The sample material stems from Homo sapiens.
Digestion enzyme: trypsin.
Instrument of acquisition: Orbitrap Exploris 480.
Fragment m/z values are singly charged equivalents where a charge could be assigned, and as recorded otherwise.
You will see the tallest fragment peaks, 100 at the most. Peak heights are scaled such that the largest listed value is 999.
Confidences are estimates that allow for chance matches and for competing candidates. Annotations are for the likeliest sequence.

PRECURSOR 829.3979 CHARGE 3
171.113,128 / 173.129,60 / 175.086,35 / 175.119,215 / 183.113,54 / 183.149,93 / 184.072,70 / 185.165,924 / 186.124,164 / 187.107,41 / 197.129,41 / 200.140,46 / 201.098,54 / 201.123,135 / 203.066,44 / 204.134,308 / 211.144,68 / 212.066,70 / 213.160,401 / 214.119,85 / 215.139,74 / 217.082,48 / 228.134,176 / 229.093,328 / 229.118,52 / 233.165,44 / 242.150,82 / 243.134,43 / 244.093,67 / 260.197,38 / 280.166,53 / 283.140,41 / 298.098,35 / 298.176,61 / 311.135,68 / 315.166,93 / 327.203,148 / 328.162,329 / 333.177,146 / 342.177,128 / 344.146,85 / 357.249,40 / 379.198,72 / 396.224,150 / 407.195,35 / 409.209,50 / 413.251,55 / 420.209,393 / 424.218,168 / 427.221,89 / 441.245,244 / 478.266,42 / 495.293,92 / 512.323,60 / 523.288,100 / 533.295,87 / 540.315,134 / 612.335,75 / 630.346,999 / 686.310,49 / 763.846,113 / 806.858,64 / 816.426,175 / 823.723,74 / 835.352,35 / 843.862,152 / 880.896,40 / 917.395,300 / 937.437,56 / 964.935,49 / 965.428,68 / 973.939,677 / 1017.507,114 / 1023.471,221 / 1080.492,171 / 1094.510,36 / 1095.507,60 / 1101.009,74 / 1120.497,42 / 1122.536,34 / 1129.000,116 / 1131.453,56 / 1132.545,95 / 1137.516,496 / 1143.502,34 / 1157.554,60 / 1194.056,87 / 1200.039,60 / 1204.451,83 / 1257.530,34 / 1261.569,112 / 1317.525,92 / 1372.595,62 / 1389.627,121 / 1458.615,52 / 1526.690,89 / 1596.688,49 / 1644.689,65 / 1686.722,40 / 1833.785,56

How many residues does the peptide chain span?
Peptide length = 21 residues.

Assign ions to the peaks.
173.129 [int(LS-CO)] | 183.113 [int(LS-H2O)] | 183.149 [int(PL-CO)] | 185.165 [a2] | 186.124 [y2-H2O] | 187.107 [y2-NH3] | 200.140 [int(LN-CO)] | 201.098 [int(NN-CO)] | 201.123 [int(LS)] | 203.066 [int(DS)] | 204.134 [y2] | 211.144 [int(PL)] | 213.160 [b2] | 214.119 [int(NV)] | 217.082 [int(SE)] | 228.134 [int(LN)] | 229.093 [int(NN)] | 280.166 [int(PLS-H2O)] | 298.098 [int(C(cam)H)] | 298.176 [int(PLS)] | 315.166 [y3-H2O] | 327.203 [b3] | 328.162 [int(NNV)] | 333.177 [y3] | 342.177 [int(LNN)] | 413.251 [a4] | 420.209 [y4] | 424.218 [b4-NH3] | 427.221 [int(PLSE)] | 441.245 [b4] | 512.323 [a5] | 523.288 [b5-NH3] | 533.295 [y5] | 540.315 [b5] | 612.335 [y6-H2O] | 630.346 [y6] | 686.310 [y12-H2O^2+] | 763.846 [y13^2+] | 816.426 [y7] | 823.723 [precursor-NH3^3+] | 835.352 [y14-NH3^2+] | 843.862 [y14^2+] | 917.395 [y15^2+] | 964.935 [y16-H2O^2+] | 965.428 [y16-NH3^2+] | 973.939 [y16^2+] | 1017.507 [y9] | 1023.471 [y17^2+] | 1080.492 [y18^2+] | 1129.000 [y19-NH3^2+] | 1137.516 [y19^2+] | 1194.056 [y20^2+] | 1261.569 [y11] | 1372.595 [y12-NH3] | 1389.627 [y12] | 1526.690 [y13] | 1686.722 [y14] | 1833.785 [y15]

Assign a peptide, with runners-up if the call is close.
1. VLNNVIFC(cam)HQEDSNWPLSEGK, 99%

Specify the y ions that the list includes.
y2, y3, y4, y5, y6, y7, y9, y11, y12, y13, y14, y15, y16, y17, y18, y19 and y20.

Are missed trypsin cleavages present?
No, none.

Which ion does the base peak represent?
m/z 630.346 is labelled y6, which refers to the last 6 residues (PLSEGK), charge 1+.

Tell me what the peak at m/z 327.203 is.
The peak at m/z 327.203 is assigned to b3, which represents the first 3 residues (VLN), charge 1+.